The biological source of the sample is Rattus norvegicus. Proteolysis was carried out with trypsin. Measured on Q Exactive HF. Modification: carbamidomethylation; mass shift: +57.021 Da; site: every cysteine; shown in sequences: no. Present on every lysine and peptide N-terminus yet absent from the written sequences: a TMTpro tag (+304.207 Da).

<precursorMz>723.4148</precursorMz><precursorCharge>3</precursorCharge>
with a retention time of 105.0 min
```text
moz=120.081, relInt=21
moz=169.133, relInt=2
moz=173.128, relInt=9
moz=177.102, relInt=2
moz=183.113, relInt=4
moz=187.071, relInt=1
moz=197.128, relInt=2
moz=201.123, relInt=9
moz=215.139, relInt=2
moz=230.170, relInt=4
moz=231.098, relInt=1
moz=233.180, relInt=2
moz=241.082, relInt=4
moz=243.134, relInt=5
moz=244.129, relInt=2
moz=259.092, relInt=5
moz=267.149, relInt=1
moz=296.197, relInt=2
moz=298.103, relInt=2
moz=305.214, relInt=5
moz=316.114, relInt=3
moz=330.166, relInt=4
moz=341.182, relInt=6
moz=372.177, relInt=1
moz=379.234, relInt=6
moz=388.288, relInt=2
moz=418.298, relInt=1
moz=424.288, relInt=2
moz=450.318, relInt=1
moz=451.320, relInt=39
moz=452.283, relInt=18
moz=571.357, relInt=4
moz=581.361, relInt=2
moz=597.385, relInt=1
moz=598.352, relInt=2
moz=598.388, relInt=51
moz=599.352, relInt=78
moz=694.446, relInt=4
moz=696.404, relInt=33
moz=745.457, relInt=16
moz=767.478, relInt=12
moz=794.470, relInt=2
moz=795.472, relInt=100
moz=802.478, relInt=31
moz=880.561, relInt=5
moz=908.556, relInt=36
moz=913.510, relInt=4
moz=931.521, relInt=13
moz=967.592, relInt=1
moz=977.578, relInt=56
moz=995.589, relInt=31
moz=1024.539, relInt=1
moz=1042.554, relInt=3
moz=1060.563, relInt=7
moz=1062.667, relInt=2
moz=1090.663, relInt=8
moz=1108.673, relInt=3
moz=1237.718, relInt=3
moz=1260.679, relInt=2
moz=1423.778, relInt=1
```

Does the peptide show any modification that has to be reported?
No reportable modification.

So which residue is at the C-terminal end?
K = lysine.

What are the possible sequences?
* FFPVISLEEGFFK (confident, 99%)

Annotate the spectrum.
| m/z | ion |
|---|---|
| 120.081 | immonium F |
| 169.133 | int. PV-CO |
| 173.128 | int. IS-CO |
| 183.113 | int. IS-H2O |
| 187.071 | int. EG |
| 197.128 | int. PV |
| 201.123 | int. IS |
| 215.139 | int. LE-CO |
| 231.098 | int. EE-CO |
| 241.082 | int. EE-H2O |
| 243.134 | int. LE |
| 259.092 | int. EE |
| 298.103 | int. EEG-H2O |
| 305.214 | tag ion |
| 316.114 | int. EEG |
| 330.166 | int. SLE |
| 372.177 | int. LEE |
| 424.288 | a1 |
| 451.320 | y1 |
| 452.283 | b1 |
| 571.357 | a2 |
| 581.361 | y2-NH3 |
| 598.388 | y2 |
| 599.352 | b2 |
| 696.404 | b3 |
| 745.457 | y3 |
| 767.478 | a4 |
| 795.472 | b4 |
| 802.478 | y4 |
| 880.561 | a5 |
| 908.556 | b5 |
| 913.510 | y5-H2O |
| 931.521 | y5 |
| 967.592 | a6 |
| 977.578 | b6-H2O |
| 995.589 | b6 |
| 1042.554 | y6-H2O |
| 1060.563 | y6 |
| 1090.663 | b7-H2O |
| 1108.673 | b7 |
| 1237.718 | b8 |
| 1260.679 | y8 |
| 1423.778 | b10 |